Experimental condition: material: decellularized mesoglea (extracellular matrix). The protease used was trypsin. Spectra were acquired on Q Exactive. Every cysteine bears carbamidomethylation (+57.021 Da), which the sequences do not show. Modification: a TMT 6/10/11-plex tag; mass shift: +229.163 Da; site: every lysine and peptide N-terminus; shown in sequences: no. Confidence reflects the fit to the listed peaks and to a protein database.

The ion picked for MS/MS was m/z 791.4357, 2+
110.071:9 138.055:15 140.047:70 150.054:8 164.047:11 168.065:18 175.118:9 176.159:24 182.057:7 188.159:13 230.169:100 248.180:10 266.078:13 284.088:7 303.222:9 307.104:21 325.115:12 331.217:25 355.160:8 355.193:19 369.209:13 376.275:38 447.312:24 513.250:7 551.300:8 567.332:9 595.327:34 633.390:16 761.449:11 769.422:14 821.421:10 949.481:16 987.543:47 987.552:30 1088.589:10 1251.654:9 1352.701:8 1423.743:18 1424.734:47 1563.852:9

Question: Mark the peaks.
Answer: 230.169 intact tag, 303.222 a1, 331.217 b1, 355.160 internal PEQ, 376.275 y1, 447.312 y2, 567.332 a3, 595.327 b3, 633.390 y3, 761.449 y4, 821.421 b5, 949.481 b6, 987.543 y6, 1088.589 y7, 1251.654 y8

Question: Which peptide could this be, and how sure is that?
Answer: TYTPEQWAK (confident)

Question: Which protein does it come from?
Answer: BolA-like protein 2 (NEMVEDRAFT_v1g237640, A7T105), residues 73 to 81.

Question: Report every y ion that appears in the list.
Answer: y1, y2, y3, y4, y6, y7 and y8.

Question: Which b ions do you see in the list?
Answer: b1, b3, b5 and b6.